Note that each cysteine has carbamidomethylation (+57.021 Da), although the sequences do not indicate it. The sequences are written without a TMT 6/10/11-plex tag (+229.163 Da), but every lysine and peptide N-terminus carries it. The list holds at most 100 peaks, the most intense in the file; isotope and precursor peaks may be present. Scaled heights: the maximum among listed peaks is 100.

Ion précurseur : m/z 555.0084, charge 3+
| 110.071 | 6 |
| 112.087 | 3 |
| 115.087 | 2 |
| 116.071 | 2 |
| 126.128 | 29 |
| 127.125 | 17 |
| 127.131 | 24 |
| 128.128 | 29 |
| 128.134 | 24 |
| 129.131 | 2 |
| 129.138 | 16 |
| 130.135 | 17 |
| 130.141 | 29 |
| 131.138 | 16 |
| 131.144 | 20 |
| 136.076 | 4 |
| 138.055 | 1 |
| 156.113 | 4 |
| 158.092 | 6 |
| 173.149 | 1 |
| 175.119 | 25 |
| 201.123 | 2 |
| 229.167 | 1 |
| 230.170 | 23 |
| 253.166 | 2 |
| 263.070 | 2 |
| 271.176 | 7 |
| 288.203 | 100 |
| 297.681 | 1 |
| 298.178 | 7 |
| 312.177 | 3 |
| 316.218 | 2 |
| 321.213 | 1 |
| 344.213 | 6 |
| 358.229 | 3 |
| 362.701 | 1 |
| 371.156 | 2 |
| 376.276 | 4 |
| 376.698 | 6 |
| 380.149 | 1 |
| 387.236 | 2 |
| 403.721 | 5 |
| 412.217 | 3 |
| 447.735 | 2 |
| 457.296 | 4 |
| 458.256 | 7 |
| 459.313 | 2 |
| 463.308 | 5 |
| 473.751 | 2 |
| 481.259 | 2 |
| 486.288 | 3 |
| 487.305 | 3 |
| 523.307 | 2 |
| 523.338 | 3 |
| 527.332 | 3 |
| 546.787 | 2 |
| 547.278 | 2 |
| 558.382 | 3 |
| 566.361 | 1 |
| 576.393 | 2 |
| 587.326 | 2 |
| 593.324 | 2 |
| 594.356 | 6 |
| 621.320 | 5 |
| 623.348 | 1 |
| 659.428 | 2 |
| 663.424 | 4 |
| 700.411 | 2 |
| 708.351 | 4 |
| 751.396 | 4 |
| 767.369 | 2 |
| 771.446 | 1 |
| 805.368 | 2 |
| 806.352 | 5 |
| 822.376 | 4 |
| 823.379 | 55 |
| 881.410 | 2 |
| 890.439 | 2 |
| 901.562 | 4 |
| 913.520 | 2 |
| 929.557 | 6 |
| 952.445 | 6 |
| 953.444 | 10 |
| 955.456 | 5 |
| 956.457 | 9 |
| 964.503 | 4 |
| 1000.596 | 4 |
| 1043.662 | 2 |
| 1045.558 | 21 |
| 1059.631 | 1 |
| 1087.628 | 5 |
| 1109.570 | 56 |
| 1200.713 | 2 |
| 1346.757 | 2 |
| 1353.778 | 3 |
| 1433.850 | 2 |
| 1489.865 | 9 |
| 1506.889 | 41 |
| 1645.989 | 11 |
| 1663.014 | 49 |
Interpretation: NKNNASLSK (confidence 90%)
Elemental formula: C63[13C]12H130N17[15N]3O21
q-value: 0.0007
From protein: GRB10-interacting GYF protein 2 (GIGYF2, Q6Y7W6)
Residues: 1095-1103
Peak assignments:
  1663.014 precursor
  126.128 tag reporter
  128.128 tag reporter
  130.141 tag reporter
  128.134 tag reporter
  127.131 tag reporter
  230.170 intact tag
  131.144 tag reporter
  127.125 tag reporter
  130.135 tag reporter
  129.138 tag reporter
  131.138 tag reporter
  344.213 b1
  929.557 b4
  1087.628 b6
  463.308 y2
  1000.596 b5
  376.276 y1
  663.424 y4
  901.562 a4
  558.382 y3-H2O
  129.131 tag reporter
  316.218 a1
  1200.713 b7
  576.393 y3
  1059.631 a6

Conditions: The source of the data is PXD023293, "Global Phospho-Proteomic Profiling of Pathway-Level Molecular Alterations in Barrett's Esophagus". Taxon: Homo sapiens. Sample details: material: esophageal biopsy; multiplexed: Barrett's esophagus, paired adjacent normal and non-Barrett's control biopsies. The proteins were cleaved with trypsin. For these measurements the instrument was Q Exactive HF-X. Note that fragments of known charge are reported as if singly charged.